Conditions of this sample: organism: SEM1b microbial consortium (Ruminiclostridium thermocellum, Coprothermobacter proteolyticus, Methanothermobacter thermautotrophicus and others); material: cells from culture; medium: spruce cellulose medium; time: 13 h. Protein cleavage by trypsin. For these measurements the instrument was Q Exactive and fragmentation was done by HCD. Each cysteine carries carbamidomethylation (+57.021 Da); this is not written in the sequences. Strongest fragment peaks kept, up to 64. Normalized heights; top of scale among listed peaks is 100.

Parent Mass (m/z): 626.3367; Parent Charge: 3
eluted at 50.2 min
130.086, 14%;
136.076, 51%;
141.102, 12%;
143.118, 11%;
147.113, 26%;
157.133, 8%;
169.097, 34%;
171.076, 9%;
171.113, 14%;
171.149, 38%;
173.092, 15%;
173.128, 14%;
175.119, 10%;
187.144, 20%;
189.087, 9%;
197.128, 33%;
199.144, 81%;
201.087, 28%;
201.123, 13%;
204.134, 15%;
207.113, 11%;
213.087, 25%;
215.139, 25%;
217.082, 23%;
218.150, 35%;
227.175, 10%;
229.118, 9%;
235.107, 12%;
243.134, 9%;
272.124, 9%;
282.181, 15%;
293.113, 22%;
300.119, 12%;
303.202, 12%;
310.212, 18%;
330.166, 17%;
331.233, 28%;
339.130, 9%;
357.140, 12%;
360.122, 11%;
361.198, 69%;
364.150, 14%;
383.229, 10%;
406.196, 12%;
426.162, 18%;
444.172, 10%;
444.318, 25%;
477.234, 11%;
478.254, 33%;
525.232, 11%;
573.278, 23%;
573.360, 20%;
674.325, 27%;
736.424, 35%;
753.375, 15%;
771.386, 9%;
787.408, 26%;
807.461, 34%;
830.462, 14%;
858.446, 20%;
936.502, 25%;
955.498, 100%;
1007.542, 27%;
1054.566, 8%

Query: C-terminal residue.
Lysine, written K.

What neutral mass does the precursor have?
By the relation M = (m/z − 1.00728) × 3, M is 1875.988 Da.

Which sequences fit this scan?
ITLPDSGSVAEAYELLAK [99%]

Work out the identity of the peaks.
[(147.113, "y1"), (218.150, "y2"), (331.233, "y3"), (444.318, "y4"), (573.360, "y5"), (736.424, "y6"), (807.461, "y7"), (936.502, "y8"), (1007.542, "y9"), (215.139, "b2"), (771.386, "b8"), (130.086, "y1-NH3"), (201.123, "y2-NH3"), (197.128, "b2-H2O"), (310.212, "b3-H2O"), (753.375, "b8-H2O"), (187.144, "a2"), (272.124, "int AEA"), (300.119, "int PDS"), (357.140, "int PDSG"), (364.150, "int EAY"), (406.196, "int YEL"), (444.172, "int PDSGS"), (477.234, "int AYEL"), (136.076, "imm(Y)")]

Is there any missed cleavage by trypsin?
No.